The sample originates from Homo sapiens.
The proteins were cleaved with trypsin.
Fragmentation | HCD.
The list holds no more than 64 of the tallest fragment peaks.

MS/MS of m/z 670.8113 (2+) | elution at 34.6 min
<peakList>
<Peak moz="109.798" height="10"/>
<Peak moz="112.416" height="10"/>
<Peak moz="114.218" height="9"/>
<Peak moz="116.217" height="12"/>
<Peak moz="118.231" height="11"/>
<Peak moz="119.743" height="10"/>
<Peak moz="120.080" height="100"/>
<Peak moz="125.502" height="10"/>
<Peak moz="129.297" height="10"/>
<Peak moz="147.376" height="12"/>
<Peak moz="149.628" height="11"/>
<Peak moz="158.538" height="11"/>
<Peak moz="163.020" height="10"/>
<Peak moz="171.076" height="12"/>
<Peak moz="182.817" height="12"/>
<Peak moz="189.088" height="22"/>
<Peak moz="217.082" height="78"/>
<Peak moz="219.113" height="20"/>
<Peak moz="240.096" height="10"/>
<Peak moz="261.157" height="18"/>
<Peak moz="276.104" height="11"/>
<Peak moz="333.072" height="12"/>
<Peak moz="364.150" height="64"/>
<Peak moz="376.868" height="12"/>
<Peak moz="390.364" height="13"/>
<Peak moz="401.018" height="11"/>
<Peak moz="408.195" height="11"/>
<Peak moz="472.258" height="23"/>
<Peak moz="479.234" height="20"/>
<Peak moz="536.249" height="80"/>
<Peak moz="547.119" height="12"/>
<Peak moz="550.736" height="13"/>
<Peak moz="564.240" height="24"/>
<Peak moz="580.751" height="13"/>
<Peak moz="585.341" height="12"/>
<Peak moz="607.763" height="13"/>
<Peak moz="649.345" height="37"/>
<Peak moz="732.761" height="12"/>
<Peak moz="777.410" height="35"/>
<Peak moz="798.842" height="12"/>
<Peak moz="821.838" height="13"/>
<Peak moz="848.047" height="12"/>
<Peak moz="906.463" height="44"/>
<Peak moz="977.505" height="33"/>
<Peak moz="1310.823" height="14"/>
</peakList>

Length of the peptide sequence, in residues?
A total of 12 residues.

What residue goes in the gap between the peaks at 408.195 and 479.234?
A residue mass of 71.037, that of alanine (A), matches the observed gap of 71.039.

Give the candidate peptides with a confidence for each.
TDFAEQLGAM[Oxidation]NK
Posterior probability: 99%

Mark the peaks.
120.080  F immonium
189.088  a2
217.082  b2
219.113  internal FA
261.157  y2
276.104  internal GAM[Oxidation]
364.150  b3
408.195  y3
472.258  y5-CH4SO
479.234  y4
536.249  y5
564.240  b5
585.341  y6-CH4SO
649.345  y6
777.410  y7

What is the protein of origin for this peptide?
Nesprin-1 (SYNE1, Q8NF91), residues 6990 to 7001.